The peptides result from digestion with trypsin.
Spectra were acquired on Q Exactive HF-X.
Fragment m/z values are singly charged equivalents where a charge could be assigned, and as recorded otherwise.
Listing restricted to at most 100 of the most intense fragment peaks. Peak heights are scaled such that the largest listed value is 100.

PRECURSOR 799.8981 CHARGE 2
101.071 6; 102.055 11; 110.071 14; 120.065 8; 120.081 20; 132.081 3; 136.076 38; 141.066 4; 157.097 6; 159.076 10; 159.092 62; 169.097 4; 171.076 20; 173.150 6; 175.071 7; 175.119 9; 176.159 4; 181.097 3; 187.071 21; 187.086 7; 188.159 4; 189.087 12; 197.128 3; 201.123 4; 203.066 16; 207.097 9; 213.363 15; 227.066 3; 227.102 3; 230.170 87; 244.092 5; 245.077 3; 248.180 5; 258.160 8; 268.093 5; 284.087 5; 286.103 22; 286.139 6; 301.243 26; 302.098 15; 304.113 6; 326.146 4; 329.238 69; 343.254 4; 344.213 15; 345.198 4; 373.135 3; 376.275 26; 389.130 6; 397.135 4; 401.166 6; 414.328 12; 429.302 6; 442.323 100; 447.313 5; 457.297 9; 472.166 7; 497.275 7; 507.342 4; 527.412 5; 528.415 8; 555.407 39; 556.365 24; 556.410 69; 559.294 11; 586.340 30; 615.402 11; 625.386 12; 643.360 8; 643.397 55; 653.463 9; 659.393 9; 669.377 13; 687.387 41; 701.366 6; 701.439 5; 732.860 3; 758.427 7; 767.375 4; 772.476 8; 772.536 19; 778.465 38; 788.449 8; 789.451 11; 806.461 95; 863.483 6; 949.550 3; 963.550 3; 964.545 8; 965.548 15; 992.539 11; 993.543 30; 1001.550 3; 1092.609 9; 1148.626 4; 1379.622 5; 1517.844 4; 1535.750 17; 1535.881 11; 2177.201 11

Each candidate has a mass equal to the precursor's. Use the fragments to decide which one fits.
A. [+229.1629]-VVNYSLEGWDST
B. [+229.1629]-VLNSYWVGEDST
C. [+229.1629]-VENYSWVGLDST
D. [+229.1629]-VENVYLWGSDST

B, sequence [+229.1629]-VLNSYWVGEDST.

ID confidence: very high
Assigned peaks: 442.323 = b2 | 806.461 = b5 | 230.170 = intact tag | 329.238 = b1 | 159.092 = imm. W | 643.397 = b4 | 778.465 = a5 | 136.076 = imm. Y | 301.243 = a1 | 556.365 = b3 | 302.098 = GED internal | 625.386 = b4-H2O | 189.087 = y2-H2O | 414.328 = a2 | 615.402 = a4 | 992.539 = b6 | 102.055 = y1-H2O | 207.097 = y2 | 788.449 = b5-H2O | 964.545 = a6 | 120.065 = y1 | 304.113 = y3-H2O | 286.139 = VGE internal | 401.166 = VGED internal | 389.130 = GEDS internal | 284.087 = GED-H2O internal | 1148.626 = b8